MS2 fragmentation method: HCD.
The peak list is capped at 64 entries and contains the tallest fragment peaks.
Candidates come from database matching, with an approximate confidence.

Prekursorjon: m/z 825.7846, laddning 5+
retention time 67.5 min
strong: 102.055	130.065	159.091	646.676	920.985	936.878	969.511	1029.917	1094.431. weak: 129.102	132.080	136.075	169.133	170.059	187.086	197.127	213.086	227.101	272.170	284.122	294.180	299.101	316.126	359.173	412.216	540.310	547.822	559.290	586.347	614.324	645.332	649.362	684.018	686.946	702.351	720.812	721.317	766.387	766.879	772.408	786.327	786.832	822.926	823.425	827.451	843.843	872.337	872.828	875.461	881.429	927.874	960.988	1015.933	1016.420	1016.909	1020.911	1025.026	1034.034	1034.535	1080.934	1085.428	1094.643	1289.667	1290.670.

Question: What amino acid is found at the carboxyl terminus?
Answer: Arginine (R).

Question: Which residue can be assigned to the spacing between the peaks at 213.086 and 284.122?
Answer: Observed 71.036, residue mass 71.037, matched to alanine (A).

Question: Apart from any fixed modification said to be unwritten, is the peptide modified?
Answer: Nope.

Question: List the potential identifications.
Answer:
  PDAKKPEDWDEEMDGEWEPPVIQNPEYKGEWKPR | 99%

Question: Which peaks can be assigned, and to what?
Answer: 646.68: y16^3 | 969.51: y16^2 | 159.09: Imm-W | 936.88: b16^2 | 1094.43: b18^2 | 920.99: y15^2 | 1029.92: b17^2 | 102.06: Imm-E | 843.84: b14^2 | 772.41: y6 | 614.32: y15^3 | 823.43: y13^2 iso1 | 1034.54: y17^2 iso1 | 822.93: y13^2 | 721.32: b12^2 iso1 | 316.13: internal EW | 1025.03: y17-H2O^2 | 720.81: b12^2 | 1085.43: b18-H2O^2 | 136.08: Imm-Y | 272.17: y2 | 927.87: b16-H2O^2 | 1290.67: y10 iso1 | 1289.67: y10 | 766.39: y12^2 | 786.83: b13^2 iso1 | 645.33: y10^2 | 686.95: b17^3 | 284.12: b3 | 213.09: b2 | 1034.03: y17^2 | 649.36: internal PPVIQN | 1020.91: b17-H2O^2 | 586.35: y4 | 786.33: b13^2 | 169.13: internal PV-CO | 540.31: b5 | 960.99: y16-NH3^2 | 412.22: b4 | 294.18: internal PPV | 702.35: y11^2 | 881.43: b8 | 197.13: internal PV | 227.10: internal PE

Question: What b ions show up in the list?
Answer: b2, b3, b4, b5, b8, b12, b13, b14, b16, b17 and b18.

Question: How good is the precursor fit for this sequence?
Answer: theoretical_mz=825.7852; error=-0.8 ppm.

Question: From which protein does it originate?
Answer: Calreticulin (CALR, P27797), residues 245 to 278.

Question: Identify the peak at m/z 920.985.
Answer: The m/z 920.985 peak is y15^2, meaning the last 15 residues (PVIQNPEYKGEWKPR), charge 2+.